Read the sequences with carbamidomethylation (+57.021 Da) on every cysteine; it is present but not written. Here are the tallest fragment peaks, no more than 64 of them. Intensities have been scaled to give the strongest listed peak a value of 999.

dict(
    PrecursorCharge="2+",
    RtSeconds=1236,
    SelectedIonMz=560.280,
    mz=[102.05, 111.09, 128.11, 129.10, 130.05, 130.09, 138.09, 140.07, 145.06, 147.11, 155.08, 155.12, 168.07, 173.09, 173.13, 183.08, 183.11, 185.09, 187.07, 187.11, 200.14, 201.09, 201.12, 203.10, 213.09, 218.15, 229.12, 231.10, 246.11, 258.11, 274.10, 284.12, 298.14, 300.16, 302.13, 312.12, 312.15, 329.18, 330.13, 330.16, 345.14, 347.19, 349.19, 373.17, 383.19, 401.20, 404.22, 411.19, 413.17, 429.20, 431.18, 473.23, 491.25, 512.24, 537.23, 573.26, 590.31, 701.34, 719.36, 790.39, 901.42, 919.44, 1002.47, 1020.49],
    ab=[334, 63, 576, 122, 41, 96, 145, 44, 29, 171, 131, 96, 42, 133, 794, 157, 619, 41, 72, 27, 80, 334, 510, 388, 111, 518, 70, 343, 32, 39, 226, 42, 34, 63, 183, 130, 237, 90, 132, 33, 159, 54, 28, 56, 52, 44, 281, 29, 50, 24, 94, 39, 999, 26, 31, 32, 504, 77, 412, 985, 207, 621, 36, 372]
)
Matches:
1. VTEAEVSGEAK 0.99
Mods: none
Chemical formula: C46H78N12O20
Theoretical neutral mass: 1118.5455 Da
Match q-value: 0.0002
Protein match: Flagellar filament outer layer protein (flaA, S6A3W7)
Precursor neutral mass: 1118.545 Da
Order not shown by the fragments: none
Annotated peaks: {"129.10": "y1-H2O", "130.09": "y1-NH3", "145.06": "internal-SG", "147.11": "y1", "173.09": "internal-EA-CO", "173.13": "a2", "183.08": "internal-EA-H2O", "183.11": "b2-H2O", "187.07": "internal-GE", "187.11": "internal-VS", "200.14": "y2-H2O", "201.09": "internal-EA", "201.12": "b2", "203.10": "internal-TE-CO", "213.09": "internal-TE-H2O", "218.15": "y2", "229.12": "internal-EV", "231.10": "internal-TE", "258.11": "internal-GEA", "274.10": "internal-SGE", "284.12": "internal-TEA-H2O", "300.16": "internal-AEV", "302.13": "internal-TEA", "312.12": "internal-EAE-H2O", "312.15": "b3-H2O", "329.18": "y3-H2O", "330.13": "internal-EAE", "330.16": "b3", "345.14": "internal-SGEA", "347.19": "y3", "373.17": "internal-EVSG", "383.19": "b4-H2O", "401.20": "b4", "404.22": "y4", "429.20": "internal-EAEV", "431.18": "internal-TEAE", "473.23": "y5-H2O", "491.25": "y5", "590.31": "y6", "701.34": "y7-H2O", "719.36": "y7", "790.39": "y8", "919.44": "y9", "1002.47": "y10-H2O", "1020.49": "y10"}

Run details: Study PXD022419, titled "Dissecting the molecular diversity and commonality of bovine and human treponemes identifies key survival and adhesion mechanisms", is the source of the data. Conditions of this sample: organism: Treponema pedis; material: cell pellet. The protein sample was treated with trypsin for digestion. The instrument in this experiment was Q Exactive.